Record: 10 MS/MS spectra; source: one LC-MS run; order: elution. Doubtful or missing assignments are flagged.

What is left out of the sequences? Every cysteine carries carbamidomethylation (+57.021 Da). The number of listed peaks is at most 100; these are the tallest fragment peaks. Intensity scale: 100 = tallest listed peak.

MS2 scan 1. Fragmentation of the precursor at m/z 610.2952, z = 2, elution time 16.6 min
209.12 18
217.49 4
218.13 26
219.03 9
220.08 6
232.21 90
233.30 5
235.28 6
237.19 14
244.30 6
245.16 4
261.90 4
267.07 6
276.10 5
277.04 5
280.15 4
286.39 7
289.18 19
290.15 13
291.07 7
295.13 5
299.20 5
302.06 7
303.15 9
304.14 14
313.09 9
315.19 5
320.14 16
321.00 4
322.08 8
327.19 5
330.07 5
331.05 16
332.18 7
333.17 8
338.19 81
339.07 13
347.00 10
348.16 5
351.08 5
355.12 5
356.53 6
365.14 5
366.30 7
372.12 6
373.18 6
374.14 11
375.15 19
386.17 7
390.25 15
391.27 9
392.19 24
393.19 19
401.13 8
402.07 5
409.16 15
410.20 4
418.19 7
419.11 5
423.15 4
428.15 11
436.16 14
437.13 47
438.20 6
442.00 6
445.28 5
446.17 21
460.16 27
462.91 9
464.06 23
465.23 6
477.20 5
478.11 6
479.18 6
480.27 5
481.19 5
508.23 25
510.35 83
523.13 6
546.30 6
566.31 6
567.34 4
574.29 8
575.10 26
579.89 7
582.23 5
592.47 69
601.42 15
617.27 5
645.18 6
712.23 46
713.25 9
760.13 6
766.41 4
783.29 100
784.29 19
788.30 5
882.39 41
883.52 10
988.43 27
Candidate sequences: {"AEHVAHDLDGR": "confident"}
Matched peaks: y2 = 232.21, b3-H2O = 320.14, y3-NH3 = 330.07, b3 = 338.19, y3 = 347.00, y7++ = 392.19, a4 = 409.16, b4 = 437.13, b4 iso1 = 438.20, y4 = 460.16, b5 = 508.23, y9++ = 510.35, y5 or y10++ = 575.10, precursor-H2O++ = 601.42, a6 = 617.27, b6 = 645.18, y6 = 712.23, y6 iso1 = 713.25, y7 = 783.29, y7 iso1 = 784.29, y8 = 882.39, y8 iso1 = 883.52, b9 = 988.43

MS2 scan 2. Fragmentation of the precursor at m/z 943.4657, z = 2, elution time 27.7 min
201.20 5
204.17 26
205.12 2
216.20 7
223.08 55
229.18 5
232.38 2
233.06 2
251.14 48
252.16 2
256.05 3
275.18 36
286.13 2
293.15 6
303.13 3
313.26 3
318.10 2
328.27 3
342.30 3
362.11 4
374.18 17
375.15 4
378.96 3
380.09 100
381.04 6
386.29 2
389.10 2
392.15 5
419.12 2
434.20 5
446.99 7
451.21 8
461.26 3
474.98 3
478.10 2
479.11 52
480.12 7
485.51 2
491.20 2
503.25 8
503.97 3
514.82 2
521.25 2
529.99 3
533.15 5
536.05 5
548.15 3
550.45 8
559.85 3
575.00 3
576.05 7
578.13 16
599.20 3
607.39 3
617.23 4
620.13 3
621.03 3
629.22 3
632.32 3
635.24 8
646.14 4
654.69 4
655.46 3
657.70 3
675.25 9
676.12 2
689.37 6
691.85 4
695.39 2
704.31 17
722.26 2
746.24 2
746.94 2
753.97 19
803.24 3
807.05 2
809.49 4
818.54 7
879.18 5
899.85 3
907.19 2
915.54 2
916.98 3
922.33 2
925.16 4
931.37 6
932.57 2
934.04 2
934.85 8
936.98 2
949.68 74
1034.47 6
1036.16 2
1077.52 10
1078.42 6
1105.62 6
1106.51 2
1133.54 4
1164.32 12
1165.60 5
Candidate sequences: {"SYEVVGSSKPYGEEVAGK": "confident"}
Matched peaks: y2 = 204.17, a2 = 223.08, b2-H2O = 233.06, b2 = 251.14, y3 = 275.18, b3-H2O = 362.11, y4 = 374.18, y4 iso1 = 375.15, b3 = 380.09, b3 iso1 = 381.04, a4 = 451.21, b4-H2O = 461.26, b4 = 479.11, b4 iso1 = 480.12, y5 = 503.25, b5 = 578.13, y6 = 632.32, b6 = 635.24, y7 = 689.37, b7-H2O or y14++ = 704.31, b7 = 722.26, y15++ = 753.97, y9-H2O = 931.37, y9-H2O iso1 = 932.57, y9 = 949.68, b10 = 1034.47, y10 = 1077.52, y10 iso1 = 1078.42, y11 = 1164.32

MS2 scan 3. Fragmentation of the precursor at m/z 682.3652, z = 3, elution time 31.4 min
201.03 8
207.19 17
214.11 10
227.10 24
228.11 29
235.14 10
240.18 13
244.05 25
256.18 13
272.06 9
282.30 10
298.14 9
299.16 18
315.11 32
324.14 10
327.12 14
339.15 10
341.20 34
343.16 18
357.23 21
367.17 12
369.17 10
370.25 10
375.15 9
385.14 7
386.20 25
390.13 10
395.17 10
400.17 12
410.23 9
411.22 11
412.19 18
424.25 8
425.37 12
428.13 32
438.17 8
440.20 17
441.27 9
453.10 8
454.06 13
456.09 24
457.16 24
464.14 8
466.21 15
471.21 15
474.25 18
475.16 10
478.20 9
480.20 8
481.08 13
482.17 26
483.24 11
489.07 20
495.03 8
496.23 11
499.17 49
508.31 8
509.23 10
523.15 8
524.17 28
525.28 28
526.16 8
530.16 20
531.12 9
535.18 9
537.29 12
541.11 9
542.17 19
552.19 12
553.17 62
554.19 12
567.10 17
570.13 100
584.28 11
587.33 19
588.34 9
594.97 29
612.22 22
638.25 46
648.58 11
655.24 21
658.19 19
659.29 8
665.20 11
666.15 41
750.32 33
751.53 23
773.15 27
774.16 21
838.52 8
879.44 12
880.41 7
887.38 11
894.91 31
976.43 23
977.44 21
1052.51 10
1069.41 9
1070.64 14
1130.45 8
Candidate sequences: {"EKIERDPSNPEYIVTVR": "probable"}
Matched peaks: b2-H2O = 240.18, y2-H2O = 256.18, a3 = 343.16, y3-H2O or b9+++ = 357.23, y3 = 375.15, y4 = 474.25, b8++ = 478.20, y8++ = 489.07, b9++ = 535.18, y5 = 587.33, y5 iso1 = 588.34, y11++ = 638.25, b11++ = 648.58, y6 = 750.32, y7 = 879.44, y7 iso1 = 880.41, y15++ = 894.91, y8 = 976.43, b9 = 1069.41

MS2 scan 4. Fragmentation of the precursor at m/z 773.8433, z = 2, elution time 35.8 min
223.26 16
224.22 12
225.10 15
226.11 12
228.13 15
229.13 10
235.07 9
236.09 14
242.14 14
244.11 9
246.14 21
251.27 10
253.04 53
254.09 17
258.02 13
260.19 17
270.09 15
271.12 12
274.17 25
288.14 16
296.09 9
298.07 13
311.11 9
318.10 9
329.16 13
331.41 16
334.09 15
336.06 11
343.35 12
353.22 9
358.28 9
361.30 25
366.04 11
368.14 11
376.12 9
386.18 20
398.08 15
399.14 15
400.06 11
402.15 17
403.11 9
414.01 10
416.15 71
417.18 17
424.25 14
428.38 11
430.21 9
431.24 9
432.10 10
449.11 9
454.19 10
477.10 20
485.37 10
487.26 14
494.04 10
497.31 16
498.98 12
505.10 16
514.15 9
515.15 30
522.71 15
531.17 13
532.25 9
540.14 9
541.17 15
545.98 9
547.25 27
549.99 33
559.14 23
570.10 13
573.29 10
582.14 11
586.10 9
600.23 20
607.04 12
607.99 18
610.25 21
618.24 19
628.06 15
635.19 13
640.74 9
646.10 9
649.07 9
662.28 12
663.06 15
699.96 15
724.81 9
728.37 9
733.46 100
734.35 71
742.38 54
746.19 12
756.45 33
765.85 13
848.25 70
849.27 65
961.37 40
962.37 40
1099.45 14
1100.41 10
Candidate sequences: {"WM[+15.9949]DHIDAMDQLR": "confident"}
Matched peaks: y2-H2O = 270.09, y2 = 288.14, b2 = 334.09, y3 = 416.15, y3 iso1 = 417.18, b3 = 449.11, y4 = 531.17, y9++ = 549.99, b4 = 586.10, y5 = 662.28, y6 = 733.46, y7 = 848.25, y8 = 961.37

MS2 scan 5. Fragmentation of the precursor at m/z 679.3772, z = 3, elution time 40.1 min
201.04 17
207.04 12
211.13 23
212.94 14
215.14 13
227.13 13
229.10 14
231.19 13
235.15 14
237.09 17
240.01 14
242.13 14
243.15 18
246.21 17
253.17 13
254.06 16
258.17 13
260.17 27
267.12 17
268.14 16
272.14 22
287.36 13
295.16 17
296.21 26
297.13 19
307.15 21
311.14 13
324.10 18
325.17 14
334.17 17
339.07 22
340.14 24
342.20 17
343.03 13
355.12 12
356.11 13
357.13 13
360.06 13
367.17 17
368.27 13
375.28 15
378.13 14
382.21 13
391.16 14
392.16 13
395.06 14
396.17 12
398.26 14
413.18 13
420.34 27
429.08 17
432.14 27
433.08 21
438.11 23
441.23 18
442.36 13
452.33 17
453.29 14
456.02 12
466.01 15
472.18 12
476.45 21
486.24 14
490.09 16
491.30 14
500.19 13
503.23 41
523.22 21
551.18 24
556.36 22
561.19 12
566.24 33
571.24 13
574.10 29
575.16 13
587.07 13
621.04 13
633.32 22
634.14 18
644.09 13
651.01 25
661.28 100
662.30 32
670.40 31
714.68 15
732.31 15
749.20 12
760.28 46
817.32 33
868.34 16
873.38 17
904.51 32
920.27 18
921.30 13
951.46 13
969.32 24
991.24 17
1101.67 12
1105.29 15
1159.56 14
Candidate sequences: {"KLTVNQLATYSGVSAAGISR": "confident"}
Matched peaks: b2 = 242.13, y4 = 432.14, y5 = 503.23, y7 = 661.28, y7 iso1 = 662.30, y8 = 760.28, y9 = 817.32, b8 = 868.34, y10 = 904.51, b9-H2O = 951.46

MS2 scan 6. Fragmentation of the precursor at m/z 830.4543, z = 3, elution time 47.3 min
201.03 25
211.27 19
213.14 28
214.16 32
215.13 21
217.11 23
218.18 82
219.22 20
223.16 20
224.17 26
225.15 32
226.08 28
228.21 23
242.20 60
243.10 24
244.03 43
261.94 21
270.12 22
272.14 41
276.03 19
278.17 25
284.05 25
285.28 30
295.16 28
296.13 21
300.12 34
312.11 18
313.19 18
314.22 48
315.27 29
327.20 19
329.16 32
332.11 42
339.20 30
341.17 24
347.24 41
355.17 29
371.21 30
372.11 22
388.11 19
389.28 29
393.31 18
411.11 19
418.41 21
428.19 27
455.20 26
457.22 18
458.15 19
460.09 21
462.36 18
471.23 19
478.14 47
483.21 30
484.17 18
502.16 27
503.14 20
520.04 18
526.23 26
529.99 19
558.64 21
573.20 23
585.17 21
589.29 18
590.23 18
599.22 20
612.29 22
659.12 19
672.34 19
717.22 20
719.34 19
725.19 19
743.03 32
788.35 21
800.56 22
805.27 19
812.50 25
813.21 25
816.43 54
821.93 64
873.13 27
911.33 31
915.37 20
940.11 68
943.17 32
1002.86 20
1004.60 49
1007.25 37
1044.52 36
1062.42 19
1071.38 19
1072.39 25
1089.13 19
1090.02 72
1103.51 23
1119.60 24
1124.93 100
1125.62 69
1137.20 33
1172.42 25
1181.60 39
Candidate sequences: {"KIAGLEGYGLSISERVPLQMEAK": "possible", "KIAGLEGYGLSISERVPIQMEAK": "possible"}
The I/L forms fit the peaks equally well.
Matched peaks (first sequence): a2 = 214.16, y2 = 218.18, b2-H2O = 224.17, b2-NH3 = 225.15, b2 = 242.20, a3 = 285.28, b3 = 313.19, y3 = 347.24, y4 = 478.14, y5-NH3 = 589.29, b6 = 612.29, y6 = 719.34, y7 = 816.43, y16++ = 911.33, b20++ = 1072.39, y20++ = 1089.13, y21++ = 1124.93, b22++ or y22-H2O++ = 1172.42, y22++ = 1181.60

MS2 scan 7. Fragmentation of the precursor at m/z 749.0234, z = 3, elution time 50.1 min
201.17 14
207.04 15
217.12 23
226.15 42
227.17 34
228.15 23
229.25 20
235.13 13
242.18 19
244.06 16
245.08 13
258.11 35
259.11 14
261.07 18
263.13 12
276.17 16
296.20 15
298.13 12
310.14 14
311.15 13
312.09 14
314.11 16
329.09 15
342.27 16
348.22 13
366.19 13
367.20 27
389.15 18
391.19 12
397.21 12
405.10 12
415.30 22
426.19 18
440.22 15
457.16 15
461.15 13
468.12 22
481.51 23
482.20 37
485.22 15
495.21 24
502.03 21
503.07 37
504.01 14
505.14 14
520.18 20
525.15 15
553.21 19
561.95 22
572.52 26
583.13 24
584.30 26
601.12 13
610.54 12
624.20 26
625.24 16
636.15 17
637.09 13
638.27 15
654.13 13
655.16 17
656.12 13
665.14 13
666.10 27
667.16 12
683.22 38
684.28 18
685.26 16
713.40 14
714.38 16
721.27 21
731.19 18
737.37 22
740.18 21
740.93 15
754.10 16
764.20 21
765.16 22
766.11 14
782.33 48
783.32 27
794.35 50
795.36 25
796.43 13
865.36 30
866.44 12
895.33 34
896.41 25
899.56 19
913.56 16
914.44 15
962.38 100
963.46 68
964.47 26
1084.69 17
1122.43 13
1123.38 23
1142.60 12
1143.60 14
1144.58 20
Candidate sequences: {"QEFDYVIIDCPAGIEQGYK": "confident"}
Matched peaks: b2 = 258.11, y2 = 310.14, y3 = 367.20, b3 = 405.10, y9++ = 482.20, y4 = 495.21, b4 = 520.18, y10++ = 561.95, y5 = 624.20, b5 = 683.22, b5 iso1 = 684.28, y6 = 737.37, b6 = 782.33, b6 iso1 = 783.32, y7 = 794.35, y7 iso1 = 795.36, y8 = 865.36, y8 iso1 = 866.44, b7 = 895.33, y9 = 962.38, y9 iso1 = 963.46, y10 = 1122.43, b9 = 1123.38

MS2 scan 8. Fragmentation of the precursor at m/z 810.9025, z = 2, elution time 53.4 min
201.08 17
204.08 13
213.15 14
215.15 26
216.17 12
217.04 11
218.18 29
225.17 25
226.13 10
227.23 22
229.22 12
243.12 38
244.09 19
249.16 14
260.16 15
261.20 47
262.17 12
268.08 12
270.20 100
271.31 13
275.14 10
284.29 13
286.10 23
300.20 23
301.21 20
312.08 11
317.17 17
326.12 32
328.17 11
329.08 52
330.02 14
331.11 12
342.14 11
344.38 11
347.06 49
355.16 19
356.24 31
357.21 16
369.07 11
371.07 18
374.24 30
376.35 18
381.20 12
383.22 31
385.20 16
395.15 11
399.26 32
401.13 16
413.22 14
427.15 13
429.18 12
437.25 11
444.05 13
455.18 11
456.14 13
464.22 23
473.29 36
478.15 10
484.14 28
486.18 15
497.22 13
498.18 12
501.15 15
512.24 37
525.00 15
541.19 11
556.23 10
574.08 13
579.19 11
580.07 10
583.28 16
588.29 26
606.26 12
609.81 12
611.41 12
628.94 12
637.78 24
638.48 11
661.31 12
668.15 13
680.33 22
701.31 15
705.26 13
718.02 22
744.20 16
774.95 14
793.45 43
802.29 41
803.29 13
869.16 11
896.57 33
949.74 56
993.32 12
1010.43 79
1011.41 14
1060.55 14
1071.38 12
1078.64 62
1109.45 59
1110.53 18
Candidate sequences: {"EGCPVEFTLDVIGGK": "confident"}
Matched peaks: y2 = 204.08, y3-H2O = 243.12, y3 = 261.20, b3-H2O = 329.08, b3 = 347.06, y4-H2O = 356.24, y4 = 374.24, b4 = 444.05, y5 = 473.29, y6 = 588.29, y7 = 701.31, y13++ = 718.02, y10-H2O = 1060.55, y10 = 1078.64

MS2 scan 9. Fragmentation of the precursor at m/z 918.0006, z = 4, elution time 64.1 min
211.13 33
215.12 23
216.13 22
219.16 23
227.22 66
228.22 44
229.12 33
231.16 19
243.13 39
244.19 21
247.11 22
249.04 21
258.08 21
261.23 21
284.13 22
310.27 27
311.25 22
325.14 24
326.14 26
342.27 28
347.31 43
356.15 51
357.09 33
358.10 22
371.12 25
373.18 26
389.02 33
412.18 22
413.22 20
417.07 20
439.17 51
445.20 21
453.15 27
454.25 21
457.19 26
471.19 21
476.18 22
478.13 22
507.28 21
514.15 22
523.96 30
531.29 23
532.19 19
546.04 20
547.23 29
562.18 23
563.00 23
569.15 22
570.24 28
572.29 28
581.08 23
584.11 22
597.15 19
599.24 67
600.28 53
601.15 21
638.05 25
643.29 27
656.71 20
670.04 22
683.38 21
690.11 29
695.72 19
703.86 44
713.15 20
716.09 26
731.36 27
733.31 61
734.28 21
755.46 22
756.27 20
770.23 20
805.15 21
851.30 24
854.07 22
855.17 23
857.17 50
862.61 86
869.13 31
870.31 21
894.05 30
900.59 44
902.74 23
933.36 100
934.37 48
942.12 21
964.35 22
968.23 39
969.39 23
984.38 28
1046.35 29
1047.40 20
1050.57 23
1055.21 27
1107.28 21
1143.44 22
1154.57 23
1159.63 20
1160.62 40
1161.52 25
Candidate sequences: {"LLEVDLDAVKPNVPSLM[+15.9949]TPIVFTNLAEGETVSIK": "probable"}
Matched peaks: b2 = 227.22, y3 = 347.31, b3 = 356.15, y5 = 547.23, b5 = 570.24, b6 = 683.38, b13++ = 703.86, y7 = 733.31, y7 iso1 = 734.28, y8 = 862.61, y9 = 933.36, y9 iso1 = 934.37, y10 = 1046.35, y10 iso1 = 1047.40, y11 = 1160.62, y11 iso1 = 1161.52

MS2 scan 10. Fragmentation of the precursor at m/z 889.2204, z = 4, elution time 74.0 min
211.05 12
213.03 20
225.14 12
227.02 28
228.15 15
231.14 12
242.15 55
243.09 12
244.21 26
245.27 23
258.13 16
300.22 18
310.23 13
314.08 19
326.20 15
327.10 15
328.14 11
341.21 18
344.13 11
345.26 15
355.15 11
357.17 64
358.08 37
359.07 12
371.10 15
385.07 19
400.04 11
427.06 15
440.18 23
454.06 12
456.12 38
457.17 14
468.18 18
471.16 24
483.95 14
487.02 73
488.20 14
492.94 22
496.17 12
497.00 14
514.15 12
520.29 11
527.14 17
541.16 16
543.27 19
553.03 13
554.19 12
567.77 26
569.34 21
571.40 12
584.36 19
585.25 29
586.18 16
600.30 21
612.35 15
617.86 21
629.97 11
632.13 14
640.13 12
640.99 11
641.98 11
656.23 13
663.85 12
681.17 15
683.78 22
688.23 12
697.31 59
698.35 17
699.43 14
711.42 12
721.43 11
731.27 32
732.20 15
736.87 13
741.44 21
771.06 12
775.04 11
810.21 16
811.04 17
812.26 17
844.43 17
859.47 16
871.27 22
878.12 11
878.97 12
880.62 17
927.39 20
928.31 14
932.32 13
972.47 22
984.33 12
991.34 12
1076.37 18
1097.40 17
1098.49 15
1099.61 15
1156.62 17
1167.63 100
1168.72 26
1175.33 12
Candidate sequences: {"LADALGITDEDFHEDLPIVFGSTGIWTAIVPLK": "probable"}
Matched peaks: y2-H2O = 242.15, y3 = 357.17, b4 = 371.10, y4 = 456.12, y4 iso1 = 457.17, b6 = 541.16, y5 = 569.34, y7 = 741.44, y8 or b17++ = 927.39

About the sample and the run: Organism(s): Bacillus subtilis subsp. subtilis NCIB 3610 = ATCC 6051 = DSM 10. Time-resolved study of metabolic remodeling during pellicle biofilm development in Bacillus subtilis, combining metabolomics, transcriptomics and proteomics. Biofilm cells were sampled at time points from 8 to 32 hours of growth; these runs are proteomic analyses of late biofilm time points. Experimental condition: strain: NCIB 3610; material: pellicle biofilm cells; time: 32 h. The protein sample was treated with trypsin for digestion. The method of fragmentation was HCD. Low-resolution MS/MS; allow 0.5 m/z on fragment masses.